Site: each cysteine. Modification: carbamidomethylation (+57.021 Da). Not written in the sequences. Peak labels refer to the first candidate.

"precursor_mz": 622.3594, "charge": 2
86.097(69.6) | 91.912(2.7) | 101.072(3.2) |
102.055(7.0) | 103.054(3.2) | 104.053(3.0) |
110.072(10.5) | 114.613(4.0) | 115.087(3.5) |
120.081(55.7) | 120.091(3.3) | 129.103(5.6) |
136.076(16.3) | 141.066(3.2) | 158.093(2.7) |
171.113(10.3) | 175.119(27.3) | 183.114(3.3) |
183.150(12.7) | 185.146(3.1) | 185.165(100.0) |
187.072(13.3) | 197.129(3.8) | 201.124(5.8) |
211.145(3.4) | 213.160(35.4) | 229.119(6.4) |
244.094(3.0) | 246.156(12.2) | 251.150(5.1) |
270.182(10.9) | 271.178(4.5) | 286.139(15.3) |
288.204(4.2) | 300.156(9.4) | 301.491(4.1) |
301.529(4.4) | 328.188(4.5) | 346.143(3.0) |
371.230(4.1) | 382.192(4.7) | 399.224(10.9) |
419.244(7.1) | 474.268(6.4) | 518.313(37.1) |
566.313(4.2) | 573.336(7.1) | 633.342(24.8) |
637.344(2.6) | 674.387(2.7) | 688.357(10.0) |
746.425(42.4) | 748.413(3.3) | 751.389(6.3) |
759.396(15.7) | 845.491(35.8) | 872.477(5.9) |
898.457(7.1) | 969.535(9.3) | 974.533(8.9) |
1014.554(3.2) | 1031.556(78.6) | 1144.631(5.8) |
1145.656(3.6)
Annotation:
- 86.097: Imm-L/I
- 102.055: Imm-E
- 104.053: Imm-M
- 158.093: y1-NH3
- 171.113: int. LG
- 175.119: y1
- 185.165: a2
- 187.072: int. GE
- 201.124: int. EV-CO
- 213.160: b2
- 229.119: int. EV
- 270.182: b3
- 271.178: y2-NH3
- 286.139: int. GEV
- 288.204: y2
- 300.156: int. LGE
- 328.188: int. VLD
- 346.143: int. DVM
- 371.230: a4
- 399.224: b4
- 419.244: y3
- 518.313: y4
- 633.342: y5
- 746.425: y6
- 845.491: y7
- 974.533: y8
- 1031.556: y9
- 1144.631: y10
Candidate: VLGEVLDVMLR 0.99
PTMs: none
Error: +2.9 ppm
Explained intensity: 69%
Backbone bonds with an ion: 10 of 10
From protein: Valine--tRNA ligase (valS, A0ABY6I816)
Protein positions: 675-685
Protein's organism: Streptomyces peucetius
Neutral mass: 1242.704 Da
Another precursor seems to contribute: LHMALANFPLADVVEAR, 3+, precursor 623.00. Ions: y2 246.156, b2 251.150, b3 382.192, y4 474.268, b5 566.313, y5 573.336, b7 751.389, y7 759.396, b8 898.457, y9 969.535

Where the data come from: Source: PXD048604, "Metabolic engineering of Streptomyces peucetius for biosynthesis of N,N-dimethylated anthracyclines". The sample material stems from Streptomyces peucetius subsp. caesius. The protease here was trypsin. MS/MS on Q Exactive HF, fragmentation by HCD.